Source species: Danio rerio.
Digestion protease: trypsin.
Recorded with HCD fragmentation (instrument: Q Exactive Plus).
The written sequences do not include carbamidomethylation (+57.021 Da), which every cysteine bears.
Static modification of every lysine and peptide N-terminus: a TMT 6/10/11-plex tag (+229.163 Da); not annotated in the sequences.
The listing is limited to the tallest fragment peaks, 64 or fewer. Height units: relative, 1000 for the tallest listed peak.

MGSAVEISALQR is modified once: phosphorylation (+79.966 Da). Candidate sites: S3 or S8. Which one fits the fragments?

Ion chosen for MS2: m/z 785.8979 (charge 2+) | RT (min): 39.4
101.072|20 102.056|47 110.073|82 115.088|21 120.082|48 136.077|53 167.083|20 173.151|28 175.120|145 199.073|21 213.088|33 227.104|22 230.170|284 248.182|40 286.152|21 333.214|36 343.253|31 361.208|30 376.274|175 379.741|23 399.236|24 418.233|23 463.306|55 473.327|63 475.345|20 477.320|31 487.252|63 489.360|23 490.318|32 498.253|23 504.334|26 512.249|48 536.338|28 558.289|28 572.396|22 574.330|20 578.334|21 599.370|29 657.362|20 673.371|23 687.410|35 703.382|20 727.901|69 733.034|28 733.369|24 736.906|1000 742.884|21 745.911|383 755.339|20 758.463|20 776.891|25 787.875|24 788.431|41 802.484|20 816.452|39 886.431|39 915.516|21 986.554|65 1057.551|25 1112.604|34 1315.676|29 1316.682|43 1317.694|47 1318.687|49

The site that agrees with y6 at 687.410, y7 at 816.452 and y9 at 986.554 is S3 and not S8. Modified at S3: MGS(+79.97)AVEISALQR.

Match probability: 99%
Ion assignments: 175.120 y1 | 230.170 tag ion | 286.152 y2-NH3 | 333.214 a1 | 361.208 b1 | 399.236 y3-NH3 | 418.233 b2 | 487.252 b3-H3PO4 | 558.289 b4-H3PO4 | 574.330 y5 | 657.362 b5-H3PO4 | 687.410 y6 | 736.906 precursor-H3PO4++ | 755.339 b5 | 776.891 precursor-H2O++ | 816.452 y7 | 915.516 y8 | 986.554 y9 | 1057.551 b9-H3PO4 | 1112.604 y11-H3PO4